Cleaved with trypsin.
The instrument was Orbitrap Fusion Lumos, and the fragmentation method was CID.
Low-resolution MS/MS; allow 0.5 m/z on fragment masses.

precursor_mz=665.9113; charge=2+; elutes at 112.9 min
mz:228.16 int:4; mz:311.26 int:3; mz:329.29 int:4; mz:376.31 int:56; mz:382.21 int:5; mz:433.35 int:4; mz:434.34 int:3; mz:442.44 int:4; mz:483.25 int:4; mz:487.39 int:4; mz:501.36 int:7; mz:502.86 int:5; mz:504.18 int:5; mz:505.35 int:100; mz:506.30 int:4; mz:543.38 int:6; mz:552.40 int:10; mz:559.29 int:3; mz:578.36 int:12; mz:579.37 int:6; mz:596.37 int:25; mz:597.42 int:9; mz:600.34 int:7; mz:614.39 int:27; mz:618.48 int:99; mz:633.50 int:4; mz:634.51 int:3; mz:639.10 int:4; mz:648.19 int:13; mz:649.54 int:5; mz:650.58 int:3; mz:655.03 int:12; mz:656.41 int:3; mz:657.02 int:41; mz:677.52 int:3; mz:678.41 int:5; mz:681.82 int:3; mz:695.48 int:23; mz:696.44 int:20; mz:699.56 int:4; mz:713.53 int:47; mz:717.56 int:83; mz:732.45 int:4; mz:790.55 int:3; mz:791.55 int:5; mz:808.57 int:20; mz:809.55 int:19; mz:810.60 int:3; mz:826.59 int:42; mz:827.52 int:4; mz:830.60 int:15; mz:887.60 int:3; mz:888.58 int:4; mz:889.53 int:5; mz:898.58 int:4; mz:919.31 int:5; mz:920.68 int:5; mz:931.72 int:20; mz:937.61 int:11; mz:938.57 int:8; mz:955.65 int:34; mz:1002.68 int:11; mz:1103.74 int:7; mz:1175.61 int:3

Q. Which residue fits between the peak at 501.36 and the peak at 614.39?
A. Gap of 113.03 observed, consistent with residue mass 113.08 for leucine or isoleucine (L/I).

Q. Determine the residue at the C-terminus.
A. K, that is, lysine.

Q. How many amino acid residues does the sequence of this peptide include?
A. Number of residues: 10.

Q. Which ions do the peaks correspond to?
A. 228.16 [b2], 311.26 [b3-H2O], 329.29 [b3], 376.31 [y1], 382.21 [b4-H2O], 483.25 [b5-H2O], 487.39 [y2-H2O], 501.36 [b5], 505.35 [y2], 506.30 [y2 13C], 552.40 [y8++], 596.37 [b6-H2O], 614.39 [b6], 618.48 [y3], 657.02 [parent-H2O++], 695.48 [b7-H2O], 699.56 [y4-H2O], 713.53 [b7], 717.56 [y4], 808.57 [b8-H2O], 826.59 [b8], 827.52 [b8 13C], 830.60 [y5], 931.72 [y6], 937.61 [b9-H2O], 955.65 [b9], 1002.68 [y7], 1103.74 [y8]

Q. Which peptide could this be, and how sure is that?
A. {"NLTATLVLEK(tmt)": "99%"}

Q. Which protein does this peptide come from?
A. HAUS augmin-like complex subunit 1 (HAUS1, Q96CS2), residues 146 to 155.

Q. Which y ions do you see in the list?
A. y1, y2, y3, y4, y5, y6, y7 and y8.

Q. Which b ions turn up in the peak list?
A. b2, b3, b5, b6, b7, b8 and b9.

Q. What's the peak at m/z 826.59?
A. The identity of the m/z 826.59 peak is b8: the first 8 residues (NLTATLVL), charge 1+.